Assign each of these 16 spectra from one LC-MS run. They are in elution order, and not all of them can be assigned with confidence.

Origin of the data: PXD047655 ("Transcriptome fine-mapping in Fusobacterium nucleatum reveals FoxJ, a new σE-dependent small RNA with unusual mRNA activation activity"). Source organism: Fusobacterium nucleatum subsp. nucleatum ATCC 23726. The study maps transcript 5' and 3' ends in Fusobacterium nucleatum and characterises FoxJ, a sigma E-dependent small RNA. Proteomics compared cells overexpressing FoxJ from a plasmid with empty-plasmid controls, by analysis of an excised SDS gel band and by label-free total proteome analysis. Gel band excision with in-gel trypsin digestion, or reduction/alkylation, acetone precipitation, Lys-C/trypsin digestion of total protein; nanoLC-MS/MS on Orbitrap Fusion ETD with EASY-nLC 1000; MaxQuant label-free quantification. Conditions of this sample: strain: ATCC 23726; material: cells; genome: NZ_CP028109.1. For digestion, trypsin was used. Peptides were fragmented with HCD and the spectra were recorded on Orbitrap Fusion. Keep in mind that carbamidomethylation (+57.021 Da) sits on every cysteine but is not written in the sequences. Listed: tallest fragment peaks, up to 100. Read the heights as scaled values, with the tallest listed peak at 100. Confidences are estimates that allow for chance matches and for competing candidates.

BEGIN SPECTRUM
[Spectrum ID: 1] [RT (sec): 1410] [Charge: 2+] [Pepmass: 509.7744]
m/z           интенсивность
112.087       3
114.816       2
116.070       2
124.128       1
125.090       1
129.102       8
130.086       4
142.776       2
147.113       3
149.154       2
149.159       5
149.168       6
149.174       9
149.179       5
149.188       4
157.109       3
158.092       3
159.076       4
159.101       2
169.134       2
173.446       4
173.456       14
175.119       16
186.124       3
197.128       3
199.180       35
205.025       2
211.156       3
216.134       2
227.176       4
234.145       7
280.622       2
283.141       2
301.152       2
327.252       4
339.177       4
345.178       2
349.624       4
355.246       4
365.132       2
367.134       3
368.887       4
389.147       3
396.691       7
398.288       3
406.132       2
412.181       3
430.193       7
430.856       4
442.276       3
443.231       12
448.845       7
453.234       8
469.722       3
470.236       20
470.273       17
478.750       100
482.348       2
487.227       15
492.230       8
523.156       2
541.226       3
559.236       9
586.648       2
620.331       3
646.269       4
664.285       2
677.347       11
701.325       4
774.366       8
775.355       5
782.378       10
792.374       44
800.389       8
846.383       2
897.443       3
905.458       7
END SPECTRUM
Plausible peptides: none found

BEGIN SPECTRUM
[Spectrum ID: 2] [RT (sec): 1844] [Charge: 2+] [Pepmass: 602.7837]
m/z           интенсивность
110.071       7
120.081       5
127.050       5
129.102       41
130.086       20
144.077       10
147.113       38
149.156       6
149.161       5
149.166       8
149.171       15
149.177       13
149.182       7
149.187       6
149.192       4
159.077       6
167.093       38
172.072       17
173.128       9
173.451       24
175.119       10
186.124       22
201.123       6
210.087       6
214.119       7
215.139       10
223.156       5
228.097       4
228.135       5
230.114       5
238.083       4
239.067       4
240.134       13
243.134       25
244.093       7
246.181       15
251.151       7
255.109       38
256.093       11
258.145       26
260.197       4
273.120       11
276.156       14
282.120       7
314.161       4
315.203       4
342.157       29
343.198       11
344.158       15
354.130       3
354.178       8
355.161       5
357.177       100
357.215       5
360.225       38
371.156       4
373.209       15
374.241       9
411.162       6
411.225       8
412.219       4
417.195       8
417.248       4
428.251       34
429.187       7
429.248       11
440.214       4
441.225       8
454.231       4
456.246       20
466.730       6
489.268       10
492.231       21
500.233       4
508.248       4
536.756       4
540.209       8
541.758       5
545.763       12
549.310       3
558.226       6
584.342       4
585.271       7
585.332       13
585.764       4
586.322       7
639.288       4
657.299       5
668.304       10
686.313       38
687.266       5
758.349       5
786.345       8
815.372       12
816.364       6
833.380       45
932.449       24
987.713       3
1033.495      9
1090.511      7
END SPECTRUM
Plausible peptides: unknown

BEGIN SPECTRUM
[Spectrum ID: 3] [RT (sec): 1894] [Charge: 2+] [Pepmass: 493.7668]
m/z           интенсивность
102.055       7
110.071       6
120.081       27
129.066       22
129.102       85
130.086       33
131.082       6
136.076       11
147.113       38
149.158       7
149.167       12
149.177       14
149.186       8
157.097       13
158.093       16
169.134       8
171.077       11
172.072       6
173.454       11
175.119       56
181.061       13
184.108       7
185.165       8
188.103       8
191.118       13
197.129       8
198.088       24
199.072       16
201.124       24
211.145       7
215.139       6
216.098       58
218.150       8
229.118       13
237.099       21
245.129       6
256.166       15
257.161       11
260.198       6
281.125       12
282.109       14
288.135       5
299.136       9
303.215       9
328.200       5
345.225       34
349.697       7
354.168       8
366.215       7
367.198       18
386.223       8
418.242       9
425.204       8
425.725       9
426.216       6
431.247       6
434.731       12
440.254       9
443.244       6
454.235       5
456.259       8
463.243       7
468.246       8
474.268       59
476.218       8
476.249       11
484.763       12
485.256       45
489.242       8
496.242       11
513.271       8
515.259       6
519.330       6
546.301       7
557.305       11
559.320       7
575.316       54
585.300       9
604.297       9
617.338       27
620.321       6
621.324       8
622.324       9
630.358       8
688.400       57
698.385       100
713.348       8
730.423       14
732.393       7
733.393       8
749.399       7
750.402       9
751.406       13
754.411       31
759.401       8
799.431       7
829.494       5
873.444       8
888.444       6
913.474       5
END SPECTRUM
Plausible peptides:
* LNEINEVR 0.75
* something else 0.25
Interpreted peaks: 175.119 (y1), 630.358 (y5), 759.401 (y6), 873.444 (y7), 713.348 (b6), 158.093 (y1-NH3), 257.161 (y2-NH3), 484.763 (precursor-H2O^2), 485.256 (precursor-NH3^2), 102.055 (immonium E)

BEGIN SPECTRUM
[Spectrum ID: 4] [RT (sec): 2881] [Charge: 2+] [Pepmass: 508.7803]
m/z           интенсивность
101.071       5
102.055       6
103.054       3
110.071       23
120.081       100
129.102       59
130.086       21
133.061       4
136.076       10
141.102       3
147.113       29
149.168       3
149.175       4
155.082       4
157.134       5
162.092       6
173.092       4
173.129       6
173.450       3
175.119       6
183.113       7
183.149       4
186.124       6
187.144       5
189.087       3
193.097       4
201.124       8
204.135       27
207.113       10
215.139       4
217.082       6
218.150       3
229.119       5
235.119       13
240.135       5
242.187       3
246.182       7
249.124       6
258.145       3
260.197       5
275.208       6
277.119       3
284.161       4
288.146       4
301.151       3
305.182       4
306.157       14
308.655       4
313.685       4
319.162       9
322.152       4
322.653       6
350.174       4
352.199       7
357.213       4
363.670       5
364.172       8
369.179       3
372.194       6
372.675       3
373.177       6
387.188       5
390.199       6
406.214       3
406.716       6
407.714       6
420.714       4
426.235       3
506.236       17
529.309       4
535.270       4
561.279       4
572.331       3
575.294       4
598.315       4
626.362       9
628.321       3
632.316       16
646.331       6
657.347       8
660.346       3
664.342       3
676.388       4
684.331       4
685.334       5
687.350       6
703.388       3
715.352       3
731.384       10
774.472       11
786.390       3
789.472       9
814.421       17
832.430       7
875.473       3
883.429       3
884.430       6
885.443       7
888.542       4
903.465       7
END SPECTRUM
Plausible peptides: not identified

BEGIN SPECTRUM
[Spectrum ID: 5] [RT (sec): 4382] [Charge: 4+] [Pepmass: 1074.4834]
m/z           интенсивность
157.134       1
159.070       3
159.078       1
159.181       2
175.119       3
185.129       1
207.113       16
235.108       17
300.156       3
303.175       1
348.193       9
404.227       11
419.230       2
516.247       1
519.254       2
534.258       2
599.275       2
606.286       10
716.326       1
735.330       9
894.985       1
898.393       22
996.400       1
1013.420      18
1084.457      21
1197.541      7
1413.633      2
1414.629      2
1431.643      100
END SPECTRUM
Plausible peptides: none found

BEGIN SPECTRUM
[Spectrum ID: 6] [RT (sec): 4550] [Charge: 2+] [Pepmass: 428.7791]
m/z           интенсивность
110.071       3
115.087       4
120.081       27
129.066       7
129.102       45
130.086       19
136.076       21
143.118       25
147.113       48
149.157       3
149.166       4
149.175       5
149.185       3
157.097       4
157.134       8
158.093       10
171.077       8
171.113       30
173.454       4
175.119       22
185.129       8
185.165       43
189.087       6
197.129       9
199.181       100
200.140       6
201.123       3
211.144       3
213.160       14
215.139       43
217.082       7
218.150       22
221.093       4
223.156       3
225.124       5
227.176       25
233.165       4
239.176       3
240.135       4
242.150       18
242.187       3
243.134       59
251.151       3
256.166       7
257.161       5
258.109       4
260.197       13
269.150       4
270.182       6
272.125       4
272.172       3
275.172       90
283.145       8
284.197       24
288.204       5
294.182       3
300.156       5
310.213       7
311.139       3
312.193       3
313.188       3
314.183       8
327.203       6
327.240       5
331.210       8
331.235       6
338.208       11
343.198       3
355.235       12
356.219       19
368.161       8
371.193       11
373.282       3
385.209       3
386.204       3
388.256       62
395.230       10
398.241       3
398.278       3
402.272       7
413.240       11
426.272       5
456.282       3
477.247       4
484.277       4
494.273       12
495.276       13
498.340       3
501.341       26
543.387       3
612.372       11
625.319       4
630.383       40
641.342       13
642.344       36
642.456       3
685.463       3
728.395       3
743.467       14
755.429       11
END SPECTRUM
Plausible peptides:
* LLEIIGAK 0.98
Mods: none | Calculated mass: 855.5430 Da | Explained intensity: 47% | Residues the ladder does not order: none
Interpreted peaks: 147.113 (y1), 218.150 (y2), 275.172 (y3), 388.256 (y4), 501.341 (y5), 630.383 (y6), 743.467 (y7), 227.176 (b2), 356.219 (b3), 129.102 (y1-H2O), 130.086 (y1-NH3), 200.140 (y2-H2O), 201.123 (y2-NH3), 257.161 (y3-H2O), 612.372 (y6-H2O), 338.208 (b3-H2O), 199.181 (a2), 242.150 (int IGA), 284.197 (int IIG), 355.235 (int IIGA), 413.240 (int EIIG)

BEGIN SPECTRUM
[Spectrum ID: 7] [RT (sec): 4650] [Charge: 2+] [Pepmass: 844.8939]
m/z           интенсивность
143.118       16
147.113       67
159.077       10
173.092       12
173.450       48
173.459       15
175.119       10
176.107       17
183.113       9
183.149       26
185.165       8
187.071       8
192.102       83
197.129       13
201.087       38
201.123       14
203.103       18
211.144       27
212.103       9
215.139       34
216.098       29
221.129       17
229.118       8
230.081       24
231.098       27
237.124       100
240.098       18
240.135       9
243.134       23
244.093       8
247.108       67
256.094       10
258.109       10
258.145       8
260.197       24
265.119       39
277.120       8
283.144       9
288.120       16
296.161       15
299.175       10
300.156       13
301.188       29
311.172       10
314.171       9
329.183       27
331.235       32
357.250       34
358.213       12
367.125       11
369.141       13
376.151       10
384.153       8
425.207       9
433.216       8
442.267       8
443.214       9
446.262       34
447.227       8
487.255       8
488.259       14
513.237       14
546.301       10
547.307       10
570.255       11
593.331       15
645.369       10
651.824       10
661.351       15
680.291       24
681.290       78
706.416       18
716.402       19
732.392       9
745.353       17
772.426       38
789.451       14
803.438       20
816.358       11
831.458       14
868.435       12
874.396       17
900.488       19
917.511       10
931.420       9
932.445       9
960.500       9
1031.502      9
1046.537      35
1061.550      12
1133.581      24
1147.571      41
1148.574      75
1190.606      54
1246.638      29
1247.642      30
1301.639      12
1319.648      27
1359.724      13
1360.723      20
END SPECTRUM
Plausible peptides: not identified

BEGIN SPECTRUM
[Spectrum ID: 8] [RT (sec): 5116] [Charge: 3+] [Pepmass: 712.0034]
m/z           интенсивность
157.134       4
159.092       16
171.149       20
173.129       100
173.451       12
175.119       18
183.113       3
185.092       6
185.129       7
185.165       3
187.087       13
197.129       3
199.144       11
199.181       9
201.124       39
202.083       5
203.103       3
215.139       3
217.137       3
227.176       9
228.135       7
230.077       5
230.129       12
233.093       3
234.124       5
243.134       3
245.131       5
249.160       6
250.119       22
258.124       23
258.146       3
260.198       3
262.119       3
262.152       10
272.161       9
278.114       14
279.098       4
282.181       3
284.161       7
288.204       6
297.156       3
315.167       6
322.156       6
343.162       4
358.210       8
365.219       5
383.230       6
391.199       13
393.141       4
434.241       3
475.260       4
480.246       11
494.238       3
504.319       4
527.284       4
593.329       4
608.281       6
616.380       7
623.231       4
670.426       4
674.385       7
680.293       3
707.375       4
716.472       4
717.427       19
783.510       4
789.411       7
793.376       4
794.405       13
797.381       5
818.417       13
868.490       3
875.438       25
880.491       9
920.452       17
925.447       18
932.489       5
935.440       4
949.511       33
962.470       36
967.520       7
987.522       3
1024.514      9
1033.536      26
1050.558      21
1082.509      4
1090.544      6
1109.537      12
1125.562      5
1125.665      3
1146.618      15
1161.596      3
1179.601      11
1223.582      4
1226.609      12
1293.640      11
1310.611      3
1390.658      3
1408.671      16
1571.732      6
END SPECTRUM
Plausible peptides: unknown
Part of the spectrum fits: LSNFSGPINFGDR/2 at m/z 712.35, with 175.119 (y1), 201.124 (b2), 315.167 (b3), 494.238 (y4), 608.281 (y5), 818.417 (y7), 875.438 (y8), 962.470 (y9), 1109.537 (y10), 1223.582 (y11), 1310.611 (y12)

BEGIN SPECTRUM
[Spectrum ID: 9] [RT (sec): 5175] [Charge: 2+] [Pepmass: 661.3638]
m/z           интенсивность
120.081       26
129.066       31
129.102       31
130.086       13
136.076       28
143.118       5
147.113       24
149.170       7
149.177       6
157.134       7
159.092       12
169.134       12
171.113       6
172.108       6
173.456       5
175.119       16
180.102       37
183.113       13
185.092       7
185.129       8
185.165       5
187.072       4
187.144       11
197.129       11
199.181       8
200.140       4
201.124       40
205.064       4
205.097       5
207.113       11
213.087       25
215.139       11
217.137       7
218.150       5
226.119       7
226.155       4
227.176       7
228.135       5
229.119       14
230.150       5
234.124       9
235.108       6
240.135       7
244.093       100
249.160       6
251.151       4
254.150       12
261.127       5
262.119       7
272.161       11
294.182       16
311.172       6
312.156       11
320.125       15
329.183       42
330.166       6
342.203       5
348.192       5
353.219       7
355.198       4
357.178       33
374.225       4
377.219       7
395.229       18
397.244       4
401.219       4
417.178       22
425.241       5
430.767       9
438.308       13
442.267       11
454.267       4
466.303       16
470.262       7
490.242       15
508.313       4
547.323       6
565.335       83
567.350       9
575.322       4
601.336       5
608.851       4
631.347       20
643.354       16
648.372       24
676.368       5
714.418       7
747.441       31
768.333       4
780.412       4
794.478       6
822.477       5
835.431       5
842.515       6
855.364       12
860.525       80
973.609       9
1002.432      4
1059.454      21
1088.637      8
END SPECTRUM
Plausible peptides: none found

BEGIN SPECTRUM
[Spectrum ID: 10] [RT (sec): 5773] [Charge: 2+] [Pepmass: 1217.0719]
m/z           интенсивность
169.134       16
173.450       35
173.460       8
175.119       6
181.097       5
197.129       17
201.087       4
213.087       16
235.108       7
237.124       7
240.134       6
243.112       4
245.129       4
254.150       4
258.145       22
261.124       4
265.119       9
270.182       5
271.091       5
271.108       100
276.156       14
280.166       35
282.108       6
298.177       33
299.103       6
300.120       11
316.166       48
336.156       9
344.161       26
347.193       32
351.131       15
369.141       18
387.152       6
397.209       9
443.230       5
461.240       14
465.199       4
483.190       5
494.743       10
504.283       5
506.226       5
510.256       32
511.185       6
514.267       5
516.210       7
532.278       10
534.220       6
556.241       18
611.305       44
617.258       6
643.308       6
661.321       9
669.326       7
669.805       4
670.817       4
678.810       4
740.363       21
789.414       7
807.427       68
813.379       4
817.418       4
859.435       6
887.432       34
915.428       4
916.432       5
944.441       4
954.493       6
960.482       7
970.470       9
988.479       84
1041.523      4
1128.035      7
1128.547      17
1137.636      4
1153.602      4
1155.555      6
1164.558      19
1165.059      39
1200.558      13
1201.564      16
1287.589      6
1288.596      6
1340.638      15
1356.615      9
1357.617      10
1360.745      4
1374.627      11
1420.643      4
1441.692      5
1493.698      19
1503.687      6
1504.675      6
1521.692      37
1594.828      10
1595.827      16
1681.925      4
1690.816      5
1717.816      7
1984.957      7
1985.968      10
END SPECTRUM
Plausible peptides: unknown

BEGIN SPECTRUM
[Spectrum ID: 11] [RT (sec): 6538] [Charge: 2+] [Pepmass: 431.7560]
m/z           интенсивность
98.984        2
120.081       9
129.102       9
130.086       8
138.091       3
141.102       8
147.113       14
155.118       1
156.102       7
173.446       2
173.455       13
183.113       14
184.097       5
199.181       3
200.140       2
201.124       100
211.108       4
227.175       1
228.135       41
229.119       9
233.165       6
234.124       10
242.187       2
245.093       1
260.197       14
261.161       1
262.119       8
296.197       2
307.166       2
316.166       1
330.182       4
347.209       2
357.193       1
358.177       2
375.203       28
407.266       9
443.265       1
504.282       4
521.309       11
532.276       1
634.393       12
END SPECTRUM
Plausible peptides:
* DLLNFLK 0.70
* DILNFIK 0.15
The sequence fits with Ile and with Leu.
Interpreted peaks (best match): 147.113 (y1), 260.197 (y2), 407.266 (y3), 521.309 (y4), 261.161 (y4^2), 634.393 (y5), 229.119 (b2), 129.102 (y1-H2O), 130.086 (y1-NH3), 242.187 (y2-H2O), 504.282 (y4-NH3), 211.108 (b2-H2O), 201.124 (a2), 199.181 (int LL-CO), 200.140 (int LN-CO), 227.175 (int LL), 228.135 (int LN), 234.124 (int NF-CO), 262.119 (int NF), 375.203 (int LNF), 120.081 (immonium F)

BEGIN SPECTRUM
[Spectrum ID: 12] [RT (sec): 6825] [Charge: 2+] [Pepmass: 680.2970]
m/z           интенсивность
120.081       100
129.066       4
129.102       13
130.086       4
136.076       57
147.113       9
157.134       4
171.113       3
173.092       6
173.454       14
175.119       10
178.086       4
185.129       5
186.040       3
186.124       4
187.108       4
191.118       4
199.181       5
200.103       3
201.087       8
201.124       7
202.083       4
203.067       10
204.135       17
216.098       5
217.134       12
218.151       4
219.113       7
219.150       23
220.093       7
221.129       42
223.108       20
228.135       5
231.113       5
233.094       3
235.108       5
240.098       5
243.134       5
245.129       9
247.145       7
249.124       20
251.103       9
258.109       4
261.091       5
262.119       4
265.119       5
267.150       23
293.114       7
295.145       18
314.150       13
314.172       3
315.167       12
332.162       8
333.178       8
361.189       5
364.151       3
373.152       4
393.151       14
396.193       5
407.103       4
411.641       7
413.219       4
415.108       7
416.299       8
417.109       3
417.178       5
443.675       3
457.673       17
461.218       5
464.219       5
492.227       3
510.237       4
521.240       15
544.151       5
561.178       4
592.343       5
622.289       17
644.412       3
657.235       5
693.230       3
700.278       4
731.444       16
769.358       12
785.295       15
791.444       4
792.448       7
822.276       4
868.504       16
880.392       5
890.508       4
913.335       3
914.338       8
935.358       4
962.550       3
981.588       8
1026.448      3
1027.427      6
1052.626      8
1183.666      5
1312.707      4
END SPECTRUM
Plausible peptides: no reliable match
Part of the spectrum fits: YSYEALEMALHSLDIKR/3 at m/z 680.35, with 175.119 (y1), 251.103 (b2), 416.299 (y3), 644.412 (y5), 731.444 (y6), 868.504 (y7), 981.588 (y8), 1052.626 (y9), 1183.666 (y10), 1312.707 (y11)

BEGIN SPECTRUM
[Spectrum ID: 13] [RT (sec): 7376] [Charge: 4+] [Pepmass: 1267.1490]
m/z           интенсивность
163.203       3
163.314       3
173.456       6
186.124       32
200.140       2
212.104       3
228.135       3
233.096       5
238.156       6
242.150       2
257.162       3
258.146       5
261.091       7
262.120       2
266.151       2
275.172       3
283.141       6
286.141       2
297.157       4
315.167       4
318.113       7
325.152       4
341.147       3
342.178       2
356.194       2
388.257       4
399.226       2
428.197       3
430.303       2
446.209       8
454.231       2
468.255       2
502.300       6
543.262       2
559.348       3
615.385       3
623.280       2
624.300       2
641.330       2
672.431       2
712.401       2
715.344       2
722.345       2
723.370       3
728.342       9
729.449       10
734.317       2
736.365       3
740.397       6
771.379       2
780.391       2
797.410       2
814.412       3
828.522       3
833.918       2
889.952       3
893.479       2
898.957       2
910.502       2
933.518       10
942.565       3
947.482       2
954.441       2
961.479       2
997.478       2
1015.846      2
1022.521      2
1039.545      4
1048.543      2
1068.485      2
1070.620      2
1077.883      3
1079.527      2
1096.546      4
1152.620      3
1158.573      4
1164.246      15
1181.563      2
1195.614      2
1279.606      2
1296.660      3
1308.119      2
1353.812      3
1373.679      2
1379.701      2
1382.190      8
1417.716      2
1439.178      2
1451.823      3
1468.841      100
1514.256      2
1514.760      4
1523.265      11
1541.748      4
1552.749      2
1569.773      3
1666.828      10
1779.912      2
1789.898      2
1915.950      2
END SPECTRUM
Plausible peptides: no confident match

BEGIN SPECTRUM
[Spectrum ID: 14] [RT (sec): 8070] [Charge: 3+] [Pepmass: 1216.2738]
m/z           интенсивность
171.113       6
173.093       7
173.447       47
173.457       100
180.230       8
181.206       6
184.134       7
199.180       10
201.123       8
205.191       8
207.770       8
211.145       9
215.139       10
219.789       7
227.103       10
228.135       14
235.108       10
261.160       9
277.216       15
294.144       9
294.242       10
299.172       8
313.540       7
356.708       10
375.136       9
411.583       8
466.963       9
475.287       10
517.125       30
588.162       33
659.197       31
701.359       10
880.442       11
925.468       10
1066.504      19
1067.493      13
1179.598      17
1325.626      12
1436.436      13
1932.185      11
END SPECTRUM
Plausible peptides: unassigned

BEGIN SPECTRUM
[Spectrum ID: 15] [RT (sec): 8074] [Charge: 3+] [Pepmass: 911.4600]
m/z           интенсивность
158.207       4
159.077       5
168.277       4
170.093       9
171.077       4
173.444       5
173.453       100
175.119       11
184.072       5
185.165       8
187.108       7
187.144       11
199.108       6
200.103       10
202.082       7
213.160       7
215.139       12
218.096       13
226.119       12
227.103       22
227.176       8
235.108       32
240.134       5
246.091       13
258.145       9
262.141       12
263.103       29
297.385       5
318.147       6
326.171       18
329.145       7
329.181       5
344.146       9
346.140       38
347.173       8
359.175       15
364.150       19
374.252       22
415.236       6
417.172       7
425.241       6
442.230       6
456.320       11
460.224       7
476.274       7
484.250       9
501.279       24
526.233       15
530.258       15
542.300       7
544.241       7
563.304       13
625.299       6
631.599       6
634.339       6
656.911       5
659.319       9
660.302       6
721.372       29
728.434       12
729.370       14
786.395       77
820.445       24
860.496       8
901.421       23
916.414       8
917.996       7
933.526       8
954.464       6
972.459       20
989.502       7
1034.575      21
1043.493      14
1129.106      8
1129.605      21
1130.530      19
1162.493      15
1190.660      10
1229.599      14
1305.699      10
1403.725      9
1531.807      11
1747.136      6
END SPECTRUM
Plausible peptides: none found

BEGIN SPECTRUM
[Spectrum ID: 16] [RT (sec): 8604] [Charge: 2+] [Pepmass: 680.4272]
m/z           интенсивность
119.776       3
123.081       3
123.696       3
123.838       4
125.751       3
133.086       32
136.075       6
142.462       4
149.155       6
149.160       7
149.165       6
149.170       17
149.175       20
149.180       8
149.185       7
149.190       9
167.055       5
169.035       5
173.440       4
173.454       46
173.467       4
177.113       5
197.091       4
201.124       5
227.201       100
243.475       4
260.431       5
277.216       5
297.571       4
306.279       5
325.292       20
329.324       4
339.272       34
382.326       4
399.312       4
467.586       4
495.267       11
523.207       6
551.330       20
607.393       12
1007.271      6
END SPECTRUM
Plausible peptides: unknown